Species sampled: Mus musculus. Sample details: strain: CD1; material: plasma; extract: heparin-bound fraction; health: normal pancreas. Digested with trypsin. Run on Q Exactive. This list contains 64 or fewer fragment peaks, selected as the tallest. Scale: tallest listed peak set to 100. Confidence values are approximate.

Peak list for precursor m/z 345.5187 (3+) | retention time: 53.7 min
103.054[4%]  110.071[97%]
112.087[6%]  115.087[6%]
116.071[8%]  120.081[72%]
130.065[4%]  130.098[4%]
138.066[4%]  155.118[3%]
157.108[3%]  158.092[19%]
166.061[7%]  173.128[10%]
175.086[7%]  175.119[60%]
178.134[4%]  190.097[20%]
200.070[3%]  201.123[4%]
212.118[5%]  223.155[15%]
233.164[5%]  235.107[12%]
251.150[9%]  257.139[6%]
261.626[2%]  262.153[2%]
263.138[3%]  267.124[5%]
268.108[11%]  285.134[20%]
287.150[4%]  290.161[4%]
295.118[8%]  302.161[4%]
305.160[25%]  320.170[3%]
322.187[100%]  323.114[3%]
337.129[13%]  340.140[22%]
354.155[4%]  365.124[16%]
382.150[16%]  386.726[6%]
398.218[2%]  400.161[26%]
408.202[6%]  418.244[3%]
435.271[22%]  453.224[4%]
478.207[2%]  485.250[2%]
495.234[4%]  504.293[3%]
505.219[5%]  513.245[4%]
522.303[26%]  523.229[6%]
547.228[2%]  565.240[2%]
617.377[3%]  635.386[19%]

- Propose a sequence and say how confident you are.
  DFHISLFR [0.99]

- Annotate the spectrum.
  110.071: Imm-H, 112.087: Imm-R-NH3, 120.081: Imm-F, 157.108: y1-H2O, 158.092: y1-NH3, 173.128: IS-CO internal, 175.119: y1, 201.123: IS internal, 223.155: HI-CO internal, 235.107: a2, 251.150: HI internal, 257.139: FH-CO internal, 285.134: FH internal, 305.160: y2-NH3, 322.187: y2, 382.150: b3-H2O, 386.726: y6++, 398.218: FHI internal, 400.161: b3, 418.244: y3-NH3, 435.271: y3, 485.250: a4, 495.234: b4-H2O, 504.293: y4-H2O, 513.245: b4, 522.303: y4, 617.377: y5-H2O, 635.386: y5

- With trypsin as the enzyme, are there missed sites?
  The peptide contains none.

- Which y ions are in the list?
  y1, y2, y3, y4, y5 and y6.

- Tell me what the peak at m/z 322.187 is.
  m/z 322.187 corresponds to y2, i.e. the last 2 residues (FR), charge 1+.

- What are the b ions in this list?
  b3 and b4.